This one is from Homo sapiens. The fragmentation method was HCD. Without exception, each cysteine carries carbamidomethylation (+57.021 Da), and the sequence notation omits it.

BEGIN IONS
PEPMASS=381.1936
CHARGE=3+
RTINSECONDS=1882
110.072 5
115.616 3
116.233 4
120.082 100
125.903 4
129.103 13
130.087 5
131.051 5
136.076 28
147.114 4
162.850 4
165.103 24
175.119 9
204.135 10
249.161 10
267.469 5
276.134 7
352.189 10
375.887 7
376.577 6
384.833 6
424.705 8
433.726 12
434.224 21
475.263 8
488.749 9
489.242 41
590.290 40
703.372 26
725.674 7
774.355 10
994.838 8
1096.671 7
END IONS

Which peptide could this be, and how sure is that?
FQYIDRDGK
Est. probability: 99%

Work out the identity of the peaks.
120.082 immonium F, 129.103 y1-H2O, 130.087 y1-NH3, 136.076 immonium Y, 147.114 y1, 204.135 y2, 276.134 b2, 352.189 y6(2+), 433.726 y7(2+), 475.263 y4, 488.749 y8-H2O(2+), 489.242 y8-NH3(2+), 590.290 y5, 703.372 y6

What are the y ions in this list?
y1, y2, y4, y5, y6 and y7.

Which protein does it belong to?
Epsin-2 (EPN2, O95208), residues 109 to 117; number of other genes with the same peptide: 1.

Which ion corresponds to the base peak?
For m/z 120.082, the assignment is immonium F: the immonium ion of phenylalanine.

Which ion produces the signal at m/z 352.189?
Ion y6(2+) is the peak at m/z 352.189: the last 6 residues (IDRDGK), charge 2+.